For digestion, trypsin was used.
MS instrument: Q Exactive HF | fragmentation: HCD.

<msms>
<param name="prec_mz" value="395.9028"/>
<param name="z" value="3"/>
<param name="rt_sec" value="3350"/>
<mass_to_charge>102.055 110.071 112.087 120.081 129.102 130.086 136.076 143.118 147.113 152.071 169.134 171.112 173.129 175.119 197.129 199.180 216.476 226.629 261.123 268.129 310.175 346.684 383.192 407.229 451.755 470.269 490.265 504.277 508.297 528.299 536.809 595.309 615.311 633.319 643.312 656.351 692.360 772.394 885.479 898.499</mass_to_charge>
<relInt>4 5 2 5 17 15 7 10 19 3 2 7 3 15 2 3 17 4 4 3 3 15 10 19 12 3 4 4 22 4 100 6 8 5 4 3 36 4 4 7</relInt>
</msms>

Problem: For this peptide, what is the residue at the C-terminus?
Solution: It is arginine (R).

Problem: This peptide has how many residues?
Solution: Its length is 10 residues.

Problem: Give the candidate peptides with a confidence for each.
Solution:
- LGLLRESLER (prob. 0.99)

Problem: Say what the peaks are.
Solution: {"y9++": 536.809, "y8++": 508.297, "y1": 175.119, "y7++": 451.755, "a2": 143.118, "y5-H2O": 615.311, "b2": 171.112, "y5": 633.319, "y9-NH3++": 528.299, "y4": 504.277, "imm. E": 102.055, "y7-NH3": 885.479, "y6-NH3": 772.394, "imm. R-NH3": 112.087}

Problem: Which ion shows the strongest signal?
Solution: mz=536.809; ion=y9++; description=the last 9 residues (GLLRESLER), charge 2+

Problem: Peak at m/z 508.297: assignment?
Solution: Peak at m/z 508.297, assigned y8++: the last 8 residues (LLRESLER), charge 2+.

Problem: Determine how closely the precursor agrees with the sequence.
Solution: The error is -1.0 ppm relative to the theoretical m/z of 395.9032.

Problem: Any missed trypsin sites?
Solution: 1, on the C-terminal side of R5.